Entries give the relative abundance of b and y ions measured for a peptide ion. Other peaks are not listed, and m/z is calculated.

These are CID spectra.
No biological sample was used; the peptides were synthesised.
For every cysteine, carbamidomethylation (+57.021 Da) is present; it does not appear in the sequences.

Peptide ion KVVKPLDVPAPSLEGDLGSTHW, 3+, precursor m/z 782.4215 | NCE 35
1890.9232 | 1 y18+
1565.7594 | 1 y15+
1466.6910 | 3 y14+
1369.6383 | 3 y13+
1344.8250 | 1 b13+
1298.6012 | 22 y12+
1231.7408 | 1 b12+
1201.5483 | 5 y11+
1144.7089 | 1 b11+
1114.5164 | 8 y10+
1109.0812 | 11 y21++
1071.0837 | 8 b21++
1059.5470 | 5 y20++
1047.6561 | 47 b10+
1010.0128 | 2 y19++
1002.5543 | 16 b20++
1001.4323 | 23 y9+
976.6190 | 1 b9+
952.0304 | 2 b19++
945.9653 | 7 y18++
908.5144 | 16 b18++
897.4388 | 1 y17++
880.0037 | 50 b17++
879.5662 | 50 b8+
872.3897 | 34 y8+
823.4616 | 14 b16++
815.3682 | 7 y7+
765.9481 | 10 b15++
737.4374 | 41 b14++
733.8492 | 48 y14++
700.3413 | 12 y6+
685.3228 | 1 y13++
672.9161 | 21 b13++
665.4709 | 3 b6+
649.8042 | 100 y12++
616.3741 | 6 b12++
601.2778 | 1 y11++
587.2573 | 18 y5+
572.8581 | 2 b11++
557.7618 | 2 y10++
552.3868 | 1 b5+
530.2358 | 7 y4+
524.3317 | 26 b10++
501.2198 | 1 y9++
488.8131 | 4 b9++
455.3340 | 4 b4+
443.2037 | 2 y3+
440.2867 | 3 b8++
408.1878 | 1 y7++
390.7525 | 1 b7++
342.1561 | 3 y2+
333.2391 | 1 b6++
327.2391 | 3 b3+
294.1323 | 1 y5++
228.1707 | 1 b2+

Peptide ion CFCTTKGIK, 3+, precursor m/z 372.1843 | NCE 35
855.3488 | 5 b7+
807.4393 | 1 y7+
798.3273 | 1 b6+
670.2324 | 1 b5+
647.4086 | 3 y6+
569.1847 | 4 b4+
546.3610 | 4 y5+
484.7201 | 21 b8++
477.7575 | 70 y8++
468.1370 | 4 b3+
445.3133 | 8 y4+
428.1780 | 8 b7++
404.2233 | 100 y7++
399.6673 | 1 b6++
324.2080 | 38 y6++
317.2183 | 21 y3+
308.1064 | 14 b2+
273.6841 | 8 y5++
260.1969 | 1 y2+
223.1603 | 4 y4++
159.1128 | 1 y3++
147.1128 | 13 y1+

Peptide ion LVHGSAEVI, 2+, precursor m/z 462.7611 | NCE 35
811.4308 | 1 y8+
793.4203 | 100 b8+
712.3624 | 1 y7+
694.3519 | 37 b7+
575.3035 | 1 y6+
565.3093 | 2 b6+
518.2820 | 1 y5+
494.2722 | 1 b5+
431.2500 | 2 y4+
407.2401 | 1 b4+
406.2191 | 1 y8++
397.2138 | 93 b8++
360.2129 | 1 y3+
356.6848 | 1 y7++
350.2187 | 1 b3+
347.6796 | 5 b7++
283.1583 | 1 b6++
231.1703 | 12 y2+
213.1598 | 1 b2+
204.1237 | 1 b4++
132.1019 | 4 y1+